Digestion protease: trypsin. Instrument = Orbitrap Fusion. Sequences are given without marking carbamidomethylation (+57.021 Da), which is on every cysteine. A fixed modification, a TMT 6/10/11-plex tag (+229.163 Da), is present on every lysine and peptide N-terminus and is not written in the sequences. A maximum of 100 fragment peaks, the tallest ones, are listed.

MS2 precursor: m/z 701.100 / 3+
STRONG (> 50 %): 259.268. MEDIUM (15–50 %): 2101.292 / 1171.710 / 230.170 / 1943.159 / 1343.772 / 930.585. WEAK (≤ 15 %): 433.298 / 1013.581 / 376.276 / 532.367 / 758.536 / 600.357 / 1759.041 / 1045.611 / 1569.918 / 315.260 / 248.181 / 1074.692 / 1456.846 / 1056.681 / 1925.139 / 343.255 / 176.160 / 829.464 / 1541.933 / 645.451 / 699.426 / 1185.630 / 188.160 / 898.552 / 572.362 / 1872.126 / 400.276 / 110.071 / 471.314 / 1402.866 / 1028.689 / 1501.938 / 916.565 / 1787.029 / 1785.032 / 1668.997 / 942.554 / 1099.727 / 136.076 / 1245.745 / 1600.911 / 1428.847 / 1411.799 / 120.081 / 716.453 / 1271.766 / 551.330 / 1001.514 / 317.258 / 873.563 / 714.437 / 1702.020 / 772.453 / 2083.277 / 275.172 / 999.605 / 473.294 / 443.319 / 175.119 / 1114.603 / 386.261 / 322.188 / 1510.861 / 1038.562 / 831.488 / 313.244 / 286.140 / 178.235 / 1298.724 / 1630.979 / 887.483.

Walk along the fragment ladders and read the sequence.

Precursor at m/z 701.100 and 3+, hence neutral mass 2100.278 Da.

y fragments, read from the C-terminus, starting with one water and one proton (19.018):
y1 376.276: +357.258 = K(+229.16)
y2 433.298: +57.022 = G
y3 532.367: +99.069 = V
y4 645.451: +113.084 = L/I
y5 758.536: +113.085 = L/I
y6 873.563: +115.027 = D
y7 930.585: +57.022 = G
y8 1045.611: +115.026 = D
y9 1402.866: +357.255 = K(+229.16)
y10 1501.938: +99.072 = V
y11 1630.979: +129.041 = E
y12 1702.020: +71.041 = A
y13 1759.041: +57.021 = G
How far from the last y ion to MH+? 342.24 = L/I with the terminal +229.16

For the b series, read from the N-terminus and start from a proton (1.007):
b1 343.255: +342.248 = L/I with the terminal +229.16
b2 400.276: +57.021 = G
b3 471.314: +71.038 = A
b4 600.357: +129.043 = E
b5 699.426: +99.069 = V
b6 1056.681: +357.255 = K(+229.16)
b7 1171.710: +115.029 = D
b9 1343.772: +172.062 = possibly D + G
b10 1456.846: +113.074 = L/I
b11 1569.918: +113.072 = L/I
b12 1668.997: +99.079 = V
Last b ion to MH+ minus water: 414.28 = possibly G + K(+229.16)

The peptide IGAEVKDGDLLVGK is the match, with a theoretical mass of 2100.276 Da. Caveat: nothing in these steps tells L from I.

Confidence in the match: very high, 99%
Fragment assignments: y_1 at 376.276; y_2 at 433.298; y_3 at 532.367; y_4 at 645.451; y_5 at 758.536; y_6 at 873.563; y_7 at 930.585; y_8 at 1045.611; y_9 at 1402.866; y_10 at 1501.938; y_11 at 1630.979; y_12 at 1702.020; y_13 at 1759.041; b_1 at 343.255; b_2 at 400.276; b_3 at 471.314; b_4 at 600.357; b_5 at 699.426; b_6 at 1056.681; b_7 at 1171.710; b_9 at 1343.772; b_10 at 1456.846; b_11 at 1569.918; b_12 at 1668.997; a_1 at 315.260; a_3 at 443.319; a_4 at 572.362; a_6 at 1028.689; a_10 at 1428.847; a_11 at 1541.933; precursor at 2101.292; GDL internal at 286.140; whole tag at 230.170